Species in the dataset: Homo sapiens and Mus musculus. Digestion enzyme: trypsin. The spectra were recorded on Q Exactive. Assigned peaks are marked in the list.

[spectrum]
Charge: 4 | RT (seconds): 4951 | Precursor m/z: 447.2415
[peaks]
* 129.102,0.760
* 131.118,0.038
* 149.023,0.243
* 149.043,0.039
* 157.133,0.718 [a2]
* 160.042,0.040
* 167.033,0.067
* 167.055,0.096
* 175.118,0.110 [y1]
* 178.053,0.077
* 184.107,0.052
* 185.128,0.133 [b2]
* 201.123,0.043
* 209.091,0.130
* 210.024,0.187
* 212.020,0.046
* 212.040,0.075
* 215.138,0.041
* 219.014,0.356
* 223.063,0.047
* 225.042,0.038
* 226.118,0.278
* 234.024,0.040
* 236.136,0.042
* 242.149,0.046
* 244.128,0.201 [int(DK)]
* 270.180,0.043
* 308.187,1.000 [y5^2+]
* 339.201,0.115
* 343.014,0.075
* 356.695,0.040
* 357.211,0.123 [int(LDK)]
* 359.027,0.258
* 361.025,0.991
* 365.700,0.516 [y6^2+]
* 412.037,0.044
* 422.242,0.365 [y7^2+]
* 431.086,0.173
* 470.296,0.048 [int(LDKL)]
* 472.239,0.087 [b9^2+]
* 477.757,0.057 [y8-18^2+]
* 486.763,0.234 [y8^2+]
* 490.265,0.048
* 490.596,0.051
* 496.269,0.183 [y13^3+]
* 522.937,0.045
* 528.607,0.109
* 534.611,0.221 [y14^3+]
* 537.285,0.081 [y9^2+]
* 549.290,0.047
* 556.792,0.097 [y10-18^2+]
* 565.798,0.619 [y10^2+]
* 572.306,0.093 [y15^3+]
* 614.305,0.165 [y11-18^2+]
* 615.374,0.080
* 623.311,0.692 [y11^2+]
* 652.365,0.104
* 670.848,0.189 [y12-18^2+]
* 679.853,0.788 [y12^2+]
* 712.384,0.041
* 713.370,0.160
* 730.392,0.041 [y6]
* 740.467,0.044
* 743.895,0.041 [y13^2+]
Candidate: ALDKLDGTEIN[+0.9840]GRNIR
Estimated confidence: confident
PTMs: deamidation on N11
Formula: C74H128N24O27
Monoisotopic mass: 1784.9381 Da
Error: -0.7 ppm
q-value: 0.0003